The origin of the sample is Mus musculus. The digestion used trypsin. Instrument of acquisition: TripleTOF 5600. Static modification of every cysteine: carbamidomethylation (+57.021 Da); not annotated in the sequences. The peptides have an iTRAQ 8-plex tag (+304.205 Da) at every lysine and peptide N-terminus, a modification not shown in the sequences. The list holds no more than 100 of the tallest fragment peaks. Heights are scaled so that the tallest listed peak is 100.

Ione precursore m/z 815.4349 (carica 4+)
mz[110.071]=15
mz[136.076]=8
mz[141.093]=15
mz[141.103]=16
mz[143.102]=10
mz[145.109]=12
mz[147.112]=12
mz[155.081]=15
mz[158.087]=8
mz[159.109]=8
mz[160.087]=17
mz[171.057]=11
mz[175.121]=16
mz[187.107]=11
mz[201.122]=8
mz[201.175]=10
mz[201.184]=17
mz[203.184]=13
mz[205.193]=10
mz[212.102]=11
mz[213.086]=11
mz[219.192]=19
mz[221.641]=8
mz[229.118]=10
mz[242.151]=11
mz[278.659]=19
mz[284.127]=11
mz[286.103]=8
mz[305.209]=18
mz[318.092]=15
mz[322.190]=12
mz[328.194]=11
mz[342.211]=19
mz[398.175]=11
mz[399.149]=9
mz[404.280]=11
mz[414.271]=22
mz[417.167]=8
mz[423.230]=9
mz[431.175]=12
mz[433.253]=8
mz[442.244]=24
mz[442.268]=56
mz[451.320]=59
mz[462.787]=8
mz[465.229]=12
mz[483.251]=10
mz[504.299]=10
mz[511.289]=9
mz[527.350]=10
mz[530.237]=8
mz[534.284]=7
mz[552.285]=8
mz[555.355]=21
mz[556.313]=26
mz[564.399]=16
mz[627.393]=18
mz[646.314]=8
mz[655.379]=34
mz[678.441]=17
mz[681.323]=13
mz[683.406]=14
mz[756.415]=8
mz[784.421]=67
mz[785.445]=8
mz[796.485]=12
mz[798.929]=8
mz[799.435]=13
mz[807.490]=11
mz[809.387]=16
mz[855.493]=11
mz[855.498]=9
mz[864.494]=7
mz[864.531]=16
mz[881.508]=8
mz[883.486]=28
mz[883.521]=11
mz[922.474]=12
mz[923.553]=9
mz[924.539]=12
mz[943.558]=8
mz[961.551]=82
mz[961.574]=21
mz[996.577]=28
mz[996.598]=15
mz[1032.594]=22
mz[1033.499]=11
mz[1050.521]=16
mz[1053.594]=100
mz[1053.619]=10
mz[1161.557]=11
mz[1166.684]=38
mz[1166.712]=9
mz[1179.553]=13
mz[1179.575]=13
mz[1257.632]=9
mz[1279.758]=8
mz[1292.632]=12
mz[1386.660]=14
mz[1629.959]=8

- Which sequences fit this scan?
  #1 HNVEVLGILSDDVETDSVAPGENLK, 0.99

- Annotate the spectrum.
  1053.594 = b7 | 961.551 = y6 | 784.421 = b4 | 451.320 = y1 | 442.268 = b1 | 1166.684 = b8 | 655.379 = b3 | 883.486 = b5 | 996.577 = b6 | 556.313 = b2 | 442.244 = b5^2 | 1032.594 = y7 | 414.271 = a1 | 278.659 = b2^2 | 627.393 = a3 | 305.209 = intact tag | 678.441 = y3 | 564.399 = y2 | 110.071 = immonium H | 155.081 = internal PG | 318.092 = internal SDD | 799.435 = b12^2 M+1 | 431.175 = internal LSDD | 807.490 = y4 | 328.194 = b3^2 | 187.107 = internal SV | 855.493 = a5 | 229.118 = internal VE | 201.122 = internal LS | 943.558 = y6-18 | 433.253 = b5-18^2 | 798.929 = b12^2 | 221.641 = b1^2 | 1279.758 = b9 | 864.494 = y5

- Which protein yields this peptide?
  Eukaryotic peptide chain release factor GTP-binding subunit ERF3A (Gspt1, Q8R050), residues 476 to 500.